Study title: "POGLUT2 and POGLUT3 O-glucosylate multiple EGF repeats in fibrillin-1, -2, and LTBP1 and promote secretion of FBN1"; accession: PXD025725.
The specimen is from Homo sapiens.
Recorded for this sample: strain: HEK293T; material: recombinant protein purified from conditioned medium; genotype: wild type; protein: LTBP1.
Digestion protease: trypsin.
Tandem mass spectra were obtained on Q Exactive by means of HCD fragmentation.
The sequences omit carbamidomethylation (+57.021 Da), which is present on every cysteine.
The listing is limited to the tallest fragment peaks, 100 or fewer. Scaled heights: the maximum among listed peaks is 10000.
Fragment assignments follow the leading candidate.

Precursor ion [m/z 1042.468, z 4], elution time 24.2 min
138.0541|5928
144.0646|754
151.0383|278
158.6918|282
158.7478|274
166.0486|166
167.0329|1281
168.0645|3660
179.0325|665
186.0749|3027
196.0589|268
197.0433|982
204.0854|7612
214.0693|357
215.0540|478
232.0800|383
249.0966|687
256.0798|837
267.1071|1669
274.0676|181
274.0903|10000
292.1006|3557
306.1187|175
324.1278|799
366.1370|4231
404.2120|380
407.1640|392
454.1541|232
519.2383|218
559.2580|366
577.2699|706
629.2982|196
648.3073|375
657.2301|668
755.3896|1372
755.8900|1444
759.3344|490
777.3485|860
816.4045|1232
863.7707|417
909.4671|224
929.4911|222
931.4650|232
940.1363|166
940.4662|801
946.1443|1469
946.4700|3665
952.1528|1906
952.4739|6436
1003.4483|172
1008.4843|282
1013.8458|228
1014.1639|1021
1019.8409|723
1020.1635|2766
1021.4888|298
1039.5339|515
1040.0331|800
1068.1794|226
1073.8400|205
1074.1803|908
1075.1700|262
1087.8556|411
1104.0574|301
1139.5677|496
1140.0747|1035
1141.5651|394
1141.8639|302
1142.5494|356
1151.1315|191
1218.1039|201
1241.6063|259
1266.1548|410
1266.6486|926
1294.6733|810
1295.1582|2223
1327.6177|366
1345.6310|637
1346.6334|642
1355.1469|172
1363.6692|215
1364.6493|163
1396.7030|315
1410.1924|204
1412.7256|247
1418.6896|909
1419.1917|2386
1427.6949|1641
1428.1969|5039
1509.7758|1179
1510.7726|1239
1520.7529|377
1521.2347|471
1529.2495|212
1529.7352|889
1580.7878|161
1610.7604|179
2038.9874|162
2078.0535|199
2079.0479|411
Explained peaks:
  404.21 y3 +QEK
  519.24 y4 +D
  816.40 y7 +PSL
  929.49 y8 +I
  1412.73 y12
  1509.78 y13 +P
  755.39 y13++
  1580.79 y14 +A
  2078.05 y19
  1039.53 y19++
  1104.06 y20++ +E
  1139.57 y21++ +A
  1266.15 y24++ +PGV
  267.11 b2 +EH
  324.13 b3 +G
  577.27 b6 +PGV
  648.31 b7 +A
  777.35 b8 +E
  1003.45 b10 +PE
  1345.63 b14
  2038.99 b20
  249.10 b2-H2O
  306.12 b3-H2O
  559.26 b6-H2O
  759.33 b8-H2O
  1327.62 b14-H2O
  138.05 HexNAc fragment
  144.06 HexNAc fragment
  168.06 HexNAc-2H2O
  186.07 HexNAc-H2O
  204.09 HexNAc
  274.09 NeuAc-H2O
  292.10 NeuAc
  366.14 HexHexNAc
  657.23 HexHexNAcNeuAc
  1019.84 Y1+++
  1427.69 Y0++
  1529.25 Y1++
  755.89 y13++ isotope
  1040.03 y19++ isotope
  1140.07 y21++ isotope
  1266.65 y24++ isotope
  1346.63 b14 isotope
  1428.20 Y0++ isotope
  1510.77 y13 isotope
  2079.05 y19 isotope
Proposed peptide: EHGPGVAEPEVATAPPEKEIPSLDQEK, carrying O-linked sugar of composition HexNAc2Hex2NeuAc2 (+1312.455 Da) at an undetermined site
Confidence: 90%